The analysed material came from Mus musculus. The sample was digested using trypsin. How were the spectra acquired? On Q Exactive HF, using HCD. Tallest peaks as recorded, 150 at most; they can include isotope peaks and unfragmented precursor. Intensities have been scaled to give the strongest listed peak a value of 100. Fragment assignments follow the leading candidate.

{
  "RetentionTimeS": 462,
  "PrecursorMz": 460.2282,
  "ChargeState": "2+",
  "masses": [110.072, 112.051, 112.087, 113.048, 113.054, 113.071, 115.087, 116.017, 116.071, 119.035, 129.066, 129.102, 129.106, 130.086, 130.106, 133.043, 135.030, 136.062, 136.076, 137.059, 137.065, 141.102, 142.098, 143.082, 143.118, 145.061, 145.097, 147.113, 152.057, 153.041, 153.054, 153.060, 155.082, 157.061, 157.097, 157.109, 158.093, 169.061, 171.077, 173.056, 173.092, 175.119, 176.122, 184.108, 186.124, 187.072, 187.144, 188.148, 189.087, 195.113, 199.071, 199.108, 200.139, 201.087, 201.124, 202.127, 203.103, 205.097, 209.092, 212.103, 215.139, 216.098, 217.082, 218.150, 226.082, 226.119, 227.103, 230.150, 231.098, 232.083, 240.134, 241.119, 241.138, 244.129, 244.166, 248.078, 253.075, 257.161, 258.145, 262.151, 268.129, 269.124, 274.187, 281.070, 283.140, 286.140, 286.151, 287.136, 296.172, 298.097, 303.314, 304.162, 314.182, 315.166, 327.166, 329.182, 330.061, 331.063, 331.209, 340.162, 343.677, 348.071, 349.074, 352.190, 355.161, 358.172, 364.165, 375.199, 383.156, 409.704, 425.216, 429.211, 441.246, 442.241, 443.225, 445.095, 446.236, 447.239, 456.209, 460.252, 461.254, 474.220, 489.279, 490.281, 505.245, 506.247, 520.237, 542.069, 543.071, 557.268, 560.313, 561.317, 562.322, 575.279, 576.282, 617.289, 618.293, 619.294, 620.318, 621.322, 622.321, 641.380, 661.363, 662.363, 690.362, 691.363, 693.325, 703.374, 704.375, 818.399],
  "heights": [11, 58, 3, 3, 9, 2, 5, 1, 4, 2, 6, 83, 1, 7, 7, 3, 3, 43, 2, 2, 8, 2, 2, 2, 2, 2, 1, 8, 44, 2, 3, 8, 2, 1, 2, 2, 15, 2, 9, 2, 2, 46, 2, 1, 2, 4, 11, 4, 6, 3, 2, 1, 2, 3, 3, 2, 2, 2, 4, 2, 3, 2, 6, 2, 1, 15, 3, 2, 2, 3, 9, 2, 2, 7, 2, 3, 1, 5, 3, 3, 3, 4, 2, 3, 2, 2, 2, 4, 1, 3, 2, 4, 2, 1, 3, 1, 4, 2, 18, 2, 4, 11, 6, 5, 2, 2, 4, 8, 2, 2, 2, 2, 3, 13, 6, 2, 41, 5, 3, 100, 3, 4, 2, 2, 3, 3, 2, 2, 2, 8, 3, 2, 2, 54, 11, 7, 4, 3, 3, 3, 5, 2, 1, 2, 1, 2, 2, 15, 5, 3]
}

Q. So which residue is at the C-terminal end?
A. R, arginine.

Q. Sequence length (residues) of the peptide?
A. Residue count: 8.

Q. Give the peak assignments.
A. 175.119: y1, 304.162: y2, 375.199: y3, 446.236: y4, 575.279: y5, 703.374: y6, 352.190: y6++, 818.399: y7, 409.704: y7++, 217.082: b2, 474.220: b4, 157.109: y1-H2O, 158.093: y1-NH3, 286.151: y2-H2O, 287.136: y2-NH3, 358.172: y3-NH3, 429.211: y4-NH3, 557.268: y5-H2O, 343.677: y6-NH3++, 199.071: b2-H2O, 327.166: b3-H2O, 456.209: b4-H2O, 364.165: b7-H2O++, 189.087: a2, 329.182: internal KEA, 112.087: immonium R-NH3, 176.122: y1 isotope, 447.239: y4 isotope, 576.282: y5 isotope, 704.375: y6 isotope

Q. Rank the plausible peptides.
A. TDKEAAER
Confidence: 99%

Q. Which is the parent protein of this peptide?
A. Regulation of nuclear pre-mRNA domain-containing protein 1B (Rprd1b, Q9CSU0), residues 218 to 225.

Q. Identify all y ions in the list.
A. y1, y2, y3, y4, y5, y6 and y7.

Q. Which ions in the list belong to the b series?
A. b2 and b4.